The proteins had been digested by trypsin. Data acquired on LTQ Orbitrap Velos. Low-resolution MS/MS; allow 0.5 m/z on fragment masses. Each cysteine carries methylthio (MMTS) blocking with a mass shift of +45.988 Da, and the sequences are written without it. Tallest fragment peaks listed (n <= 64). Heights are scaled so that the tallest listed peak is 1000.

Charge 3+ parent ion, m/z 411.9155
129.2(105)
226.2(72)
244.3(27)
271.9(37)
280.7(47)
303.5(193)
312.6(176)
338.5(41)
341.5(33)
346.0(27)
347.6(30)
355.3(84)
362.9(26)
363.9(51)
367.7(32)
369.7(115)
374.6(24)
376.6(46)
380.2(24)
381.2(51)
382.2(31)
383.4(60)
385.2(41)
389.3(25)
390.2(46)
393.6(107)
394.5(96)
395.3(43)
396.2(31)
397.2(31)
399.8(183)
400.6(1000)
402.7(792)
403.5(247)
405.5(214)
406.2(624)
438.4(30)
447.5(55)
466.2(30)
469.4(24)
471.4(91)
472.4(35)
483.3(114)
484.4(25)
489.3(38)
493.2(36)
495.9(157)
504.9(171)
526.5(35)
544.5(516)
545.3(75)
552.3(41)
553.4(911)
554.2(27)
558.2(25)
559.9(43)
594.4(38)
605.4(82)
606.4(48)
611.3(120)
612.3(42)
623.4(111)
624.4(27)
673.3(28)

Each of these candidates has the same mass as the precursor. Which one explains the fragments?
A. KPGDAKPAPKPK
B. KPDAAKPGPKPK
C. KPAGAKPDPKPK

Answer: B
The matched b and y ions number 9 for A, 16 for B and 10 for C.

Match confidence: 99%
Peak annotations:
553.4  y11^2+
406.2  precursor-H2O^3+
544.5  b11^2+
312.6  y6^2+
504.9  y10^2+
495.9  b10^2+ or y10-H2O^2+
611.3  b6
483.3  b5
623.4  y6
129.2  y1-H2O
612.3  b6 M+1
526.5  y5
624.4  y6 M+1
244.3  y2
484.4  b5 M+1
469.4  y4